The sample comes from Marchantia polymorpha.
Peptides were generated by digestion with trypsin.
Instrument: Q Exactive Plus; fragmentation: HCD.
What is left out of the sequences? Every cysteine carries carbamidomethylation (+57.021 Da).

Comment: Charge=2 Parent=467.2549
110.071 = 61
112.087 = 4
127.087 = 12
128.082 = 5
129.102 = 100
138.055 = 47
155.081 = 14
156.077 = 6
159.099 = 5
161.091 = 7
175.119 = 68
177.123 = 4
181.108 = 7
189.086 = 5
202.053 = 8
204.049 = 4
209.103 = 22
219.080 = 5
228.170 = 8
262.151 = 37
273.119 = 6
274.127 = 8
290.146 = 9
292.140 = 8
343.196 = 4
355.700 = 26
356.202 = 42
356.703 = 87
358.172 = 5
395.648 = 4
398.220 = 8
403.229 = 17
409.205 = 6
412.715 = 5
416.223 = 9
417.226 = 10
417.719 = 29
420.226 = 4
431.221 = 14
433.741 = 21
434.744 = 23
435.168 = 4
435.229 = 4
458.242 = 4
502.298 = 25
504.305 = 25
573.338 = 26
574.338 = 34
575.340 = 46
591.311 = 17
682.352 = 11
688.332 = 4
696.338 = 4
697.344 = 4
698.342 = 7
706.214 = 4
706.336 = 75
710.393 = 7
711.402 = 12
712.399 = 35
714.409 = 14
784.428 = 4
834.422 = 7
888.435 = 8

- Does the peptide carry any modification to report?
  None.

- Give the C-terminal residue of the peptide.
  R (arginine).

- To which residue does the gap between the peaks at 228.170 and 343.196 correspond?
  The gap comes to 115.026. The residue that fits is aspartate (D), residue mass 115.027.

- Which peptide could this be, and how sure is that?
    VKDTLDSR [0.99]

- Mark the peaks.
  [(706.336, "y(6)"), (175.119, "y(1)"), (262.151, "y(2)"), (417.719, "y(7)^2"), (591.311, "y(5)"), (228.170, "b(2)"), (409.205, "y(7)-NH3^2"), (112.087, "immonium R-NH3"), (688.332, "y(6)-H2O"), (343.196, "b(3)")]

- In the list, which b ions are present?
  b2 and b3.